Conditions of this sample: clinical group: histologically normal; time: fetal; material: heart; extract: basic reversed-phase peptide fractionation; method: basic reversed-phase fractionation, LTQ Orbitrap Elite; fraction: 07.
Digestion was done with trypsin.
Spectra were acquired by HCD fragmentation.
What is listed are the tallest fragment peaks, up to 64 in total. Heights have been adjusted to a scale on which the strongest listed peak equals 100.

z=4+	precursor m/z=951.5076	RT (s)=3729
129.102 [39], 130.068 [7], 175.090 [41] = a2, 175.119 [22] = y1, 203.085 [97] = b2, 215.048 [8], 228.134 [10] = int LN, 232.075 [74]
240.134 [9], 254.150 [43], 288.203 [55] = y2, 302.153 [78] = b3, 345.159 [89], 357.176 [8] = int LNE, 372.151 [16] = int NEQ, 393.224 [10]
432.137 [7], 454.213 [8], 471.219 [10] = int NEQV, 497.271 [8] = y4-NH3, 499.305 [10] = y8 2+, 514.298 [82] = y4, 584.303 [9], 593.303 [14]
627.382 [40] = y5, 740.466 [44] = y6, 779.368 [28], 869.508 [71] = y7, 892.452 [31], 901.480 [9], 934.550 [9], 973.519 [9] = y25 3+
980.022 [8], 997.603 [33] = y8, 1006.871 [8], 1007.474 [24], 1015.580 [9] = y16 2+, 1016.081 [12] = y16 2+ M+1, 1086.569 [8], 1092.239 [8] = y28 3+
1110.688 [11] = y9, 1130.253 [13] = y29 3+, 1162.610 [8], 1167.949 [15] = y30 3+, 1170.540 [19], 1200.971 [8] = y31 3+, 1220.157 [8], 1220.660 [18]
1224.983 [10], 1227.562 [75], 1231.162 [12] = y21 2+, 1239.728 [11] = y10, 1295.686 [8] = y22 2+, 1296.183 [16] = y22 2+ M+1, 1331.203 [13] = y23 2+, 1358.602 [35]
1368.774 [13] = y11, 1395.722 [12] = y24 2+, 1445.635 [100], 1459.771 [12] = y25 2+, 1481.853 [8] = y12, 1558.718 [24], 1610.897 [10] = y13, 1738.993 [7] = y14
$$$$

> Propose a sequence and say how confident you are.
1. MAVLNEQVKEAEGSSAEYKKEIEELKELLPEIR (prob. 90%)

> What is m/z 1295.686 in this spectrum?
The peak at m/z 1295.686 belongs to y22 2+, i.e. the last 22 residues (EGSSAEYKKEIEELKELLPEIR), charge 2+.

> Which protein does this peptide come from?
Nuclear autoantigenic sperm protein (NASP, P49321), residues 618 to 650.

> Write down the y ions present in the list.
y1, y2, y4, y5, y6, y7, y8, y9, y10, y11, y12, y13, y14, y16, y21, y22, y23, y24, y25, y28, y29, y30 and y31.